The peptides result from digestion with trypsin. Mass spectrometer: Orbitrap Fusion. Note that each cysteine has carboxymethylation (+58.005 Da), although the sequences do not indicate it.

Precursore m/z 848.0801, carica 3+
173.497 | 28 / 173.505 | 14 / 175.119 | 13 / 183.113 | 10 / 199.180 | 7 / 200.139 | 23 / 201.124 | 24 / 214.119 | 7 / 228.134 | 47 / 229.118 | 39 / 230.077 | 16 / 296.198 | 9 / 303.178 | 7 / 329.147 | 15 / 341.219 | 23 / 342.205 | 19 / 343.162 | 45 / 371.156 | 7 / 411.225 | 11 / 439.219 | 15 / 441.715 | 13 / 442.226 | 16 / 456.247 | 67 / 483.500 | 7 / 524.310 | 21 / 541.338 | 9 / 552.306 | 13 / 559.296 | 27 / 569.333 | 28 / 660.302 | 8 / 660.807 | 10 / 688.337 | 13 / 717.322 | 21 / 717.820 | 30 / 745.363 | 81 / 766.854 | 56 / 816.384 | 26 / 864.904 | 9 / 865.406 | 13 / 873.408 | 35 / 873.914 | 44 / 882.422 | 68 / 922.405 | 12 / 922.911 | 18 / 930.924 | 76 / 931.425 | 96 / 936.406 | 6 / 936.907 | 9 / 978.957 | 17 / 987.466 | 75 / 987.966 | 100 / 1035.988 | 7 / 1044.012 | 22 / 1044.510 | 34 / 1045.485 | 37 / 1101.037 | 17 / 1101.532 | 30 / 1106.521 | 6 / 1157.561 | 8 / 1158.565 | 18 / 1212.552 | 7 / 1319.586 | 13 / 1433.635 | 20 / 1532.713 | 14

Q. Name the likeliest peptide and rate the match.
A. LDINLLDNVVNCLYHGEGAQQR (very high, 99%)

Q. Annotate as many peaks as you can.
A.
* 175.119 = y_1
* 200.139 = int IN-CO
* 201.124 = a_2
* 214.119 = int NV
* 228.134 = int IN
* 229.118 = b_2
* 230.077 = int DN
* 303.178 = y_2
* 329.147 = int DNV
* 341.219 = int INL
* 342.205 = b_3
* 343.162 = int DIN
* 439.219 = b_4-NH3
* 441.715 = y_8 2+
* 456.247 = b_4
* 541.338 = a_5
* 552.306 = b_5-NH3
* 559.296 = y_5
* 569.333 = b_5
* 660.302 = y_11 2+
* 660.807 = y_11 2+ M+1
* 688.337 = y_6
* 717.322 = y_12 2+
* 717.820 = y_12 2+ M+1
* 745.363 = y_7
* 766.854 = y_13 2+
* 816.384 = y_14 2+
* 864.904 = y_15-NH3 2+
* 865.406 = y_8-NH3
* 873.408 = y_15 2+
* 873.914 = y_15 2+ M+1
* 882.422 = y_8
* 922.405 = y_16-NH3 2+
* 922.911 = y_16-NH3 2+ M+1
* 930.924 = y_16 2+
* 931.425 = y_16 2+ M+1
* 978.957 = y_17-NH3 2+
* 987.466 = y_17 2+
* 987.966 = y_17 2+ M+1
* 1044.012 = y_18 2+
* 1044.510 = y_18 2+ M+1
* 1045.485 = y_9
* 1101.037 = y_19 2+
* 1101.532 = y_19 2+ M+1
* 1157.561 = y_20 2+
* 1158.565 = y_10
* 1319.586 = y_11
* 1433.635 = y_12
* 1532.713 = y_13

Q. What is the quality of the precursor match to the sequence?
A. Error -3.8 ppm vs. calculated m/z 848.0833.